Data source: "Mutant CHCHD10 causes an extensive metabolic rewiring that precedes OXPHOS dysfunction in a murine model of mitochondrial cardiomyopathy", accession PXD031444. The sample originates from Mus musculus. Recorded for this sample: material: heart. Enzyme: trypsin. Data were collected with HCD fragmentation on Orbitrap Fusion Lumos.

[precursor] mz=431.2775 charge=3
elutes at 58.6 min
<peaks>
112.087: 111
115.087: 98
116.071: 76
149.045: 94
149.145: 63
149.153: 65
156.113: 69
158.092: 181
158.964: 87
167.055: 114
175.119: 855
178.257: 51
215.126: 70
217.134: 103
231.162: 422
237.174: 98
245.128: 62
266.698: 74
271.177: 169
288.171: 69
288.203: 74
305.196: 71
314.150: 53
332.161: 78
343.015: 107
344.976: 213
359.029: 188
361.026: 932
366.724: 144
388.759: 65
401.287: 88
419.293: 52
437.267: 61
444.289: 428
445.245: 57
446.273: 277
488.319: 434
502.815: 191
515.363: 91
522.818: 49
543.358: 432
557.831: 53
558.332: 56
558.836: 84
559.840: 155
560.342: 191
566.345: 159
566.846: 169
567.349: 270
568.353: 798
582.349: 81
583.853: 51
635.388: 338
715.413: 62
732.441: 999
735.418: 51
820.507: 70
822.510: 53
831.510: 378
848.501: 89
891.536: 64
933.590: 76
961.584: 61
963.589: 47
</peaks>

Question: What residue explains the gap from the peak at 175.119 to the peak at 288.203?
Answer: The observed gap, 113.084, agrees with the residue mass of leucine or isoleucine (L/I), 113.084.

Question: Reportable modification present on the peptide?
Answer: Yes. To report: a TMTpro tag on the N-terminus.

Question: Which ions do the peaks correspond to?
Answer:
ion	m/z
y1 +R	175.119
y2 +L	288.203
y3 +L	401.287
y4 +S	488.319
y5 +F	635.388
y6 +P	732.441
y6^2+	366.724
y7 +V	831.510
b1^2+ +[+304.2071]-R	231.162
b5	891.536
b5^2+	446.273
b6^2+ +L	502.815
y1-17	158.092
y2-17	271.177
y6-17	715.413
b2-17	543.358
b5-18^2+	437.267
int(PF-28)	217.134
int(PF)	245.128
int(PFS-18)	314.150
int(PFS)	332.161
int(PFSL)	445.245
int(PFSLL)	558.332
imm(R-17)	112.087

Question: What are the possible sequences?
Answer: [+304.2071]-RVPFSLLR (high)